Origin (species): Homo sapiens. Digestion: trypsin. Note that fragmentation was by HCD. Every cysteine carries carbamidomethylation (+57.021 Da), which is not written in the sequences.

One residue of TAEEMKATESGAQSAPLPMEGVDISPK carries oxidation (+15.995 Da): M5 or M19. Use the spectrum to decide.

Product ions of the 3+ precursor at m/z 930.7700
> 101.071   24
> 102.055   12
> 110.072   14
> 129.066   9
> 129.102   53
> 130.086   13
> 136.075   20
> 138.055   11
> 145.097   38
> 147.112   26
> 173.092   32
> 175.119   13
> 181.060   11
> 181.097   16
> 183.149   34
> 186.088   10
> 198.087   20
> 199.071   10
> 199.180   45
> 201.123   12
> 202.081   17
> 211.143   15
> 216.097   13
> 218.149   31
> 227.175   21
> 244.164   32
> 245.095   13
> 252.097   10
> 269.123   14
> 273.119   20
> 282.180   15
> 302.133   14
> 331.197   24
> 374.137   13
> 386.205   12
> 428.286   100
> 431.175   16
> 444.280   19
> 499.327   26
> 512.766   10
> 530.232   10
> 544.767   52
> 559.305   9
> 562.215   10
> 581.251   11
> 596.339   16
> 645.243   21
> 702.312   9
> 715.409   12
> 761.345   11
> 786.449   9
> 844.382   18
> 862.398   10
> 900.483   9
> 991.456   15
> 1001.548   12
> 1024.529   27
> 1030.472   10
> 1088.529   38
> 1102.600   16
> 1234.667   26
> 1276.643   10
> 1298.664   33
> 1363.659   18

A modification at M19 accounts for y10²⁺ at 544.767, y10 at 1088.529 and y12 at 1298.664, whereas one at M5 does not. Site assignment: M19 (TAEEMKATESGAQSAPLPM[+15.9949]EGVDISPK).

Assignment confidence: 0.90
Peak assignments: 129.102 y1-H2O | 544.767 y10²⁺ | 145.097 a2 | 1088.529 y10 | 1298.664 y12 | 244.164 y2 | 173.092 b2 | 1024.529 y10-CH4SO | 1234.667 y12-CH4SO | 147.112 y1 | 101.071 immonium Q | 331.197 y3 | 198.087 internal SGA-H2O | 444.280 y4 | 844.382 b8-H2O | 431.175 b4 | 282.180 internal APL | 302.133 b3 | 130.086 y1-NH3 | 374.137 internal PM[+15.9949]E | 216.097 internal SGA | 102.055 immonium E | 761.345 b7 | 862.398 b8 | 512.766 y10-CH4SO²⁺ | 562.215 b5 | 702.312 b14-H2O²⁺ | 559.305 y5